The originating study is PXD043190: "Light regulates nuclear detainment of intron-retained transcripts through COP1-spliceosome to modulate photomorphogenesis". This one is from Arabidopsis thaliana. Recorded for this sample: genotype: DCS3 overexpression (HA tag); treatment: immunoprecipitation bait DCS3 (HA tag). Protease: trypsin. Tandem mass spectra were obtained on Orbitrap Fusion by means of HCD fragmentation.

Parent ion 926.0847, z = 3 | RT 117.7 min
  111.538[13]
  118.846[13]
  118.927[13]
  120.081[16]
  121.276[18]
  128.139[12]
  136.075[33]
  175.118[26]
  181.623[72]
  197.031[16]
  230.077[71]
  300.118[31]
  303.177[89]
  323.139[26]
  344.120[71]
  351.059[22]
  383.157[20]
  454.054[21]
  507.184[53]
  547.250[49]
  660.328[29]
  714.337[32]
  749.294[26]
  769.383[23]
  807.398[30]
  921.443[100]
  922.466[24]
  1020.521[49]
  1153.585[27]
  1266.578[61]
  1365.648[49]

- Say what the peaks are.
  175.118: y1 +R
303.177: y2 +Q
547.250: y4 +ED
660.328: y5 +L
807.398: y6 +F
921.443: y7 +N
1266.578: y10 +DMV
1365.648: y11 +V
230.077: b2 +DN
344.120: b3 +N
507.184: b4 +Y
300.118: internal-PSD
120.081: Imm-F
136.075: Imm-Y

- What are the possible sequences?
  DNNYIYEPSDTVVDMVNFLEDQR (confident, 99%)

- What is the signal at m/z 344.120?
  What appears at m/z 344.120 is b3, namely the first 3 residues (DNN), charge 1+.

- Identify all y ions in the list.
  y1, y2, y4, y5, y6, y7, y10 and y11.